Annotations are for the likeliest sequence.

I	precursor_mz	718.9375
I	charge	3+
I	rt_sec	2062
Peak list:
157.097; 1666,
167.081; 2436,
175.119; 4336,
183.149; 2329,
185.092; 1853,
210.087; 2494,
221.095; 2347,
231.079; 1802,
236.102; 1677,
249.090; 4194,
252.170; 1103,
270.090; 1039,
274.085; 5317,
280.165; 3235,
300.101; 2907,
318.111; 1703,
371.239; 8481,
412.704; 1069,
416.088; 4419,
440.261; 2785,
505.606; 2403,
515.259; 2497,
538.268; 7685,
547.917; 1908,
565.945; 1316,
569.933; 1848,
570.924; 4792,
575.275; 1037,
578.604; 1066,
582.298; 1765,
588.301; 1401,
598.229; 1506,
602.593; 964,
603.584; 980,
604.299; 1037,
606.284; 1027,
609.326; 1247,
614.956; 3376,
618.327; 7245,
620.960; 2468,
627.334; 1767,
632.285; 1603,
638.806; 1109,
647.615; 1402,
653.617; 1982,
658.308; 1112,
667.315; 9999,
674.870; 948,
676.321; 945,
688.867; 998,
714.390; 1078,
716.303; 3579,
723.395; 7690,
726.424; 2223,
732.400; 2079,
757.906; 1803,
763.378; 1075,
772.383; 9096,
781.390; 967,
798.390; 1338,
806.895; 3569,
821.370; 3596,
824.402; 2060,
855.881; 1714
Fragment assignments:
  175.119 y1+
  371.239 y3+
  824.402 y7+
  412.704 y7++
  249.090 b2+
  416.088 b3+
  440.261 y4-H3PO4+
  726.424 y7-H3PO4+
  604.299 y11-H3PO4++
  716.303 y13-H3PO4++
  821.370 y15-H3PO4++
  185.092 b2-CH4SO+
  231.079 b2-H2O+
  318.111 b3-H3PO4+
  221.095 a2+
Peptide call: M(ox)TS(ph)PIGS(ph)GS(ph)EKSAKS(ph)PVR
Posterior probability: 85%
Molecular formula: C75H135N23O40P4S
Backbone bonds with an ion: 5 of 17
Protein: Neurofilament protein (NF220, Q25388)
Residues: 715-732

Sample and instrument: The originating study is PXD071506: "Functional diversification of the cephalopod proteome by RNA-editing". The study's record names Homo sapiens and Doryteuthis pealeii. For digestion, trypsin was used. Mass spectrometer Orbitrap Exploris 480, fragmentation HCD.